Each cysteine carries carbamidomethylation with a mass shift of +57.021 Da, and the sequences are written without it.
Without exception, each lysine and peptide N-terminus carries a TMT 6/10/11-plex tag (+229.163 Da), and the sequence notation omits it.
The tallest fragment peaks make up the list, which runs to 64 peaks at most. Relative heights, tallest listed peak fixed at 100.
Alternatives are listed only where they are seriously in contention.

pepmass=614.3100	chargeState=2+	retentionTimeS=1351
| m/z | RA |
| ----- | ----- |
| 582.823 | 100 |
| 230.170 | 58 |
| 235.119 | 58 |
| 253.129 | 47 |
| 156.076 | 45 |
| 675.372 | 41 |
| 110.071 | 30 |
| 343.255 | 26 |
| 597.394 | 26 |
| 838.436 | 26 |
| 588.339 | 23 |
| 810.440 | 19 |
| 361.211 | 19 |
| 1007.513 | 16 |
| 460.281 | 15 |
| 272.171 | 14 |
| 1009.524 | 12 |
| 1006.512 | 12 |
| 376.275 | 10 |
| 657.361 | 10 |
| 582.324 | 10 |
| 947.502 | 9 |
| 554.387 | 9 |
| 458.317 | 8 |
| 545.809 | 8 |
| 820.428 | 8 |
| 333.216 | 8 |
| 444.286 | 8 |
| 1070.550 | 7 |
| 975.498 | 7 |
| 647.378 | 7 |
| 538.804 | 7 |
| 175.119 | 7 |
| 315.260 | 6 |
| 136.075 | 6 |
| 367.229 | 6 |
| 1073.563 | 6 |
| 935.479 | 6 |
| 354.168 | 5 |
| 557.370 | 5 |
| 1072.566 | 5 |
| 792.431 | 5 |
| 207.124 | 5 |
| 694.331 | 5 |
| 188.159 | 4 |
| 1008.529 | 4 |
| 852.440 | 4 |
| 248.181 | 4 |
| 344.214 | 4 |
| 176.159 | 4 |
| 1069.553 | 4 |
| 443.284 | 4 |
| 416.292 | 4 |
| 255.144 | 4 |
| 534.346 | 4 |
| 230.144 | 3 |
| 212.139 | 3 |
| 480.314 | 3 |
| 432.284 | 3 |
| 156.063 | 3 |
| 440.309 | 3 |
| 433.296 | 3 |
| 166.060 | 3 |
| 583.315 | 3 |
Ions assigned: {"156.076": "y_1 +H", "253.129": "y_2 +P", "361.211": "b_1 +M", "460.281": "b_2 +V", "588.339": "b_3 +Q", "675.372": "b_4 +S", "838.436": "b_5 +Y", "975.498": "b_6 +H", "235.119": "y_2-H2O", "657.361": "b_4-H2O", "820.428": "b_5-H2O", "333.216": "a_1", "432.284": "a_2", "647.378": "a_4", "810.440": "a_5", "947.502": "a_6", "110.071": "immonium H", "136.075": "immonium Y", "230.170": "cleaved tag"}
Assignment: MVQSYHPH
Estimated probability: 0.99
Chemical formula: C52[13C]4H83N14[15N]O14S
Error: -1.2 ppm
Share of listed intensity explained: 52%
Cleavages seen: 7 of 7
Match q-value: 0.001
Termini: one end was not made by the enzyme
Order taken from the database: none

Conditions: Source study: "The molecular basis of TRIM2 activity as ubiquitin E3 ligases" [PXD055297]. Species in the dataset: Homo sapiens and Mus musculus. Sample details: method: TMT isobaric labelling, high pH reversed-phase fractionation, nanoLC-MS/MS DDA; fraction: fraction 10. The sample was digested using trypsin. Fragmentation: HCD.